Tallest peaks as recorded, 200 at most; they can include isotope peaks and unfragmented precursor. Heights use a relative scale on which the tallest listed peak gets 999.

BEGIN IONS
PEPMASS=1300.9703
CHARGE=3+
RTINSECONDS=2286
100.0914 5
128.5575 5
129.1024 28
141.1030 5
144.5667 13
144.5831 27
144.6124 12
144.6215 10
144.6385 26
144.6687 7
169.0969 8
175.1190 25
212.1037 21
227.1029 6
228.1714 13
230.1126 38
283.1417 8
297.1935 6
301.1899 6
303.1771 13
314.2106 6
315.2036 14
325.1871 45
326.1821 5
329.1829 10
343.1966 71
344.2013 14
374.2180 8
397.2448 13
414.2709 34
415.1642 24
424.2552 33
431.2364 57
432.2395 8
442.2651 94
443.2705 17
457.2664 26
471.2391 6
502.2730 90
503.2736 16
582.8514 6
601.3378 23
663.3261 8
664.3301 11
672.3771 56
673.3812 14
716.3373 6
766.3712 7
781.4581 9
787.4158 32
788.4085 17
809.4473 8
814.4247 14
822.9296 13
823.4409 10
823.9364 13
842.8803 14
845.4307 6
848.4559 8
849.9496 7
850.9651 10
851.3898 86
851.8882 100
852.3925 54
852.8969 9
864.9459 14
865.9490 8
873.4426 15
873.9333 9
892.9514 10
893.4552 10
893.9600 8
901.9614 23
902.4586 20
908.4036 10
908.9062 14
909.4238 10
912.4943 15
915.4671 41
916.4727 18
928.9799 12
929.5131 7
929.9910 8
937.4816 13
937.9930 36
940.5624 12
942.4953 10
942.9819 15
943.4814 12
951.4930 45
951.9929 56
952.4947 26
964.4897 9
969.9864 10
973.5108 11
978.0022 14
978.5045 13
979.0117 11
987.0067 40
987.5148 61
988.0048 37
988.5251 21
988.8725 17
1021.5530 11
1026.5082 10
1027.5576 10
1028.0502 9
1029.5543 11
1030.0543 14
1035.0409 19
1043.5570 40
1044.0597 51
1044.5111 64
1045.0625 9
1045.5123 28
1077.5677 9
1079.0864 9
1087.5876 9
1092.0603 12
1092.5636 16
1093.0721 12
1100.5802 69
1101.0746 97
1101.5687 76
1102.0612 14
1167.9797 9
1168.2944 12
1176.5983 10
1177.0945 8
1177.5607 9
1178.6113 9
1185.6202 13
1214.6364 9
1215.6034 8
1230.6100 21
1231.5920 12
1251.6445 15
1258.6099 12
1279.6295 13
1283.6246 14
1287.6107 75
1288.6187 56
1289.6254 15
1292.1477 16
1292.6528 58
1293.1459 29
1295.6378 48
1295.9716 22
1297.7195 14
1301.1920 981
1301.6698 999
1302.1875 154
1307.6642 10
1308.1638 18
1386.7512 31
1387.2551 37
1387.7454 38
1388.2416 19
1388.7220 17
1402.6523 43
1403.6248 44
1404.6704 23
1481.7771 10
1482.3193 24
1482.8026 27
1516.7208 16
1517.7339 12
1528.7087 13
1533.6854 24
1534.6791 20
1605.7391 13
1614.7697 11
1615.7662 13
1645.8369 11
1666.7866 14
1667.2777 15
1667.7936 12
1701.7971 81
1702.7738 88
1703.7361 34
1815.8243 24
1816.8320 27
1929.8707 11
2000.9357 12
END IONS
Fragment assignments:
141.1030 PA-CO internal
169.0969 PA internal
175.1190 y_1+
212.1037 b_3-H2O+
228.1714 VK internal
230.1126 b_3+
283.1417 NPA internal
303.1771 y_2+
314.2106 TLV internal
315.2036 a_4+
325.1871 b_4-H2O+
329.1829 ATGV internal
343.1966 b_4+
344.2013 b_4+ isotope
374.2180 y_3+
414.2709 a_5+
415.1642 PAMD internal
424.2552 b_5-H2O+
431.2364 y_4+
432.2395 y_4+ isotope
442.2651 b_5+
443.2705 b_5+ isotope
471.2391 KPNM internal
502.2730 y_5+
503.2736 y_5+ isotope
601.3378 y_6+
672.3771 y_7+
673.3812 y_7+ isotope
781.4581 b_8+
787.4158 y_8+
814.4247 b_15-NH3++
822.9296 b_15++
842.8803 y_16-NH3++
851.3898 y_16++
851.8882 y_16++ isotope
852.3925 y_16++ 2nd isotope
852.8969 y_16++ 3rd isotope
864.9459 b_16-NH3++
873.4426 b_16++
892.9514 b_17-H2O++
893.4552 b_17-H2O++ isotope
893.9600 b_17-H2O++ 2nd isotope
901.9614 b_17++
902.4586 b_17++ isotope
908.4036 y_17++
908.9062 y_17++ isotope
912.4943 b_9+
915.4671 y_9+
916.4727 y_9+ isotope
942.4953 b_18-H2O++
942.9819 b_18-NH3++
943.4814 b_18-NH3++ isotope
951.4930 b_18++
951.9929 b_18++ isotope
952.4947 b_18++ 2nd isotope
978.0022 b_19-H2O++
978.5045 b_19-H2O++ isotope
979.0117 b_19-H2O++ 2nd isotope
987.0067 b_19++
987.5148 b_19++ isotope
1026.5082 y_10-H2O+
1035.0409 b_20-NH3++
1043.5570 b_20++
1044.0597 b_20++ isotope
1044.5111 y_10+
1045.5123 y_10+ isotope
1092.0603 b_21-NH3++
1092.5636 b_21-NH3++ isotope
1093.0721 b_21-NH3++ 2nd isotope
1100.5802 b_21++
1101.0746 b_21++ isotope
1101.5687 b_21++ 2nd isotope
1102.0612 b_21++ 3rd isotope
1230.6100 y_11+
1287.6107 y_12+
1288.6187 y_12+ isotope
1289.6254 y_12+ 2nd isotope
1307.6642 b_25++
1308.1638 b_25++ isotope
1402.6523 y_13+
1533.6854 y_14+
1534.6791 y_14+ isotope
1701.7971 y_16+
1815.8243 y_17+
1816.8320 y_17+ isotope
Leading candidate: GATLVKPNMKEFQEATGVALNPAMDGWEQDAVAGAQR
Estimated probability: 0.99
Modifications: none
Molecular formula: C168H266N48O55S2
Monoisotopic mass: 3899.8935 Da
Precursor mass error: -1.1 ppm
Bonds covered: 26 of 36
From protein: Bifunctional protein HldE (hldE, B2UNE1)
Position in protein: 195-231
Observed mass: 3899.889 Da
Order not shown by the fragments: G1-T3, K6-N8, K10-A15, P22-A23

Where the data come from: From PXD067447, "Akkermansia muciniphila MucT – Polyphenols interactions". Species sampled: Akkermansia muciniphila ATCC BAA-835. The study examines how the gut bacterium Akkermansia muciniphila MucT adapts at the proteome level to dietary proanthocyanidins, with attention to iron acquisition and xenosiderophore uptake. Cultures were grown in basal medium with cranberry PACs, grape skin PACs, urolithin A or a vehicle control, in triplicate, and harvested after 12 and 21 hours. Sample details: strain: MucT (ATCC BAA-835); material: cells; medium: basal medium; treatment: vehicle control; time: 21 h. Protease used: trypsin. Mass spectrometer: Orbitrap Exploris 480. Fragmentation method: HCD.